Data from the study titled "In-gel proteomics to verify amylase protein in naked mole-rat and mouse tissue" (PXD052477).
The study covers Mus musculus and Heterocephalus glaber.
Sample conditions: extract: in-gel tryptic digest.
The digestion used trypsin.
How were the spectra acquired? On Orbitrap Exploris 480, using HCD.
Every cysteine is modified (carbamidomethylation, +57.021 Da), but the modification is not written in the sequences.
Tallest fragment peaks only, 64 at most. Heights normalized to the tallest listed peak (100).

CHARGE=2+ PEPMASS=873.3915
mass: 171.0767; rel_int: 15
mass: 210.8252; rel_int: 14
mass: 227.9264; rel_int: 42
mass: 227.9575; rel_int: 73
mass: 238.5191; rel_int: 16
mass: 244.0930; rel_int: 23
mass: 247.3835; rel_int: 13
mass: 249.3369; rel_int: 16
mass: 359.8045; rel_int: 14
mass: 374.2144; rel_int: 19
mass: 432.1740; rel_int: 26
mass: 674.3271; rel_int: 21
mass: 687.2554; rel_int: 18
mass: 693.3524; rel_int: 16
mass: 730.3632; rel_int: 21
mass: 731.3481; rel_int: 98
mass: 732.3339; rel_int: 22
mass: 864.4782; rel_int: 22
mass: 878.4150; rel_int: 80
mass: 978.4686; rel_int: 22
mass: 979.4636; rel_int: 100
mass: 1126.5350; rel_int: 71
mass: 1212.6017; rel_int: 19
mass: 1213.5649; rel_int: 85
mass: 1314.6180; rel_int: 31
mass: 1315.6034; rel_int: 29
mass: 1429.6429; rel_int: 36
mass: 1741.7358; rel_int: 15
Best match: TSQDTSFTFGGQN[+0.9840]QAR
Confidence in the match: 0.85
Lower-ranked matches: TSQDTSFTFGGQ[+0.9840]NQAR, 0.10
The fragments leave the site open.
Mods: deamidation on N13
Molecular formula: C72H108N22O29
Mass error: +1.8 ppm
Intensity explained: 62%
Precursor neutral mass: 1744.768 Da
Order not shown by the fragments: T1-Q3, G11-N13, Q14-R16
Assigned peaks (first sequence):
| m/z | ion |
|---|---|
| 171.0767 | b2-H2O |
| 244.0930 | internal QD |
| 374.2144 | y3 |
| 432.1740 | b4 |
| 674.3271 | y6 |
| 731.3481 | y7 |
| 878.4150 | y8 |
| 979.4636 | y9 |
| 1126.5350 | y10 |
| 1213.5649 | y11 |
| 1314.6180 | y12 |
| 1429.6429 | y13 |